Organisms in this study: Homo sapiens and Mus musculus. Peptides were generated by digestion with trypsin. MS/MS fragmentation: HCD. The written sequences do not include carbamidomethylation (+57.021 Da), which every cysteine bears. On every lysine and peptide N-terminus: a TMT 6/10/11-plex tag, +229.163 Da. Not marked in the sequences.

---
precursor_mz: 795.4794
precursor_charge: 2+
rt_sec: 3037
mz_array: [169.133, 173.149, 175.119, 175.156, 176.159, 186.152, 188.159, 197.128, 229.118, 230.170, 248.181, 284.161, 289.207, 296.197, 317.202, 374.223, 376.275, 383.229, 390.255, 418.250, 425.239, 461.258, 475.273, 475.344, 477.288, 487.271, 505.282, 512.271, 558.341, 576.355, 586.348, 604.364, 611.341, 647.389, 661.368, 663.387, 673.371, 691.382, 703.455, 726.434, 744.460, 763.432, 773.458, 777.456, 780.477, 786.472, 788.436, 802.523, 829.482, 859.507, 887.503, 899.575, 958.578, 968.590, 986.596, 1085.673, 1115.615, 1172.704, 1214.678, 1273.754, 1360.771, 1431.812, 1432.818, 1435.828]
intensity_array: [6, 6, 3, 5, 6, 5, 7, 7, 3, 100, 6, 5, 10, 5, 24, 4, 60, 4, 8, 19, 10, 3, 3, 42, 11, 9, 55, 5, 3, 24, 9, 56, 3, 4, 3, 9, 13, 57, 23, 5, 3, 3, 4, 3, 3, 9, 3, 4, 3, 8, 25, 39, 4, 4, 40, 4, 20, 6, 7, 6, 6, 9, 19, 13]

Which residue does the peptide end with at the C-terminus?
Lysine (K).

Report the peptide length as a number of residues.
Residues: 11.

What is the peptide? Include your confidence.
  STSVSPVVEVK - near certain, 99%

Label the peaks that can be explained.
169.13 = internal-PV-CO, 197.13 = internal-PV, 229.12 = internal-VE, 230.17 = cleaved tag, 284.16 = internal-VSP, 289.21 = a1, 296.20 = internal-PVV, 317.20 = b1, 376.28 = y1, 383.23 = internal-VSPV, 390.26 = a2, 418.25 = b2, 425.24 = internal-PVVE, 475.34 = y2, 477.29 = a3, 487.27 = b3-H2O, 505.28 = b3, 663.39 = a5, 673.37 = b5-H2O, 691.38 = b5, 703.46 = y4, 786.47 = precursor-H2O++, 788.44 = b6, 802.52 = y5, 859.51 = a7, 887.50 = b7, 899.58 = y6, 968.59 = y7-H2O, 1085.67 = y8, 1115.62 = b9, 1172.70 = y9, 1214.68 = b10, 1273.75 = y10

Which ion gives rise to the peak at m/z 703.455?
m/z: 703.455 | Ion: y4 | Description: the last 4 residues (VEVK), charge 1+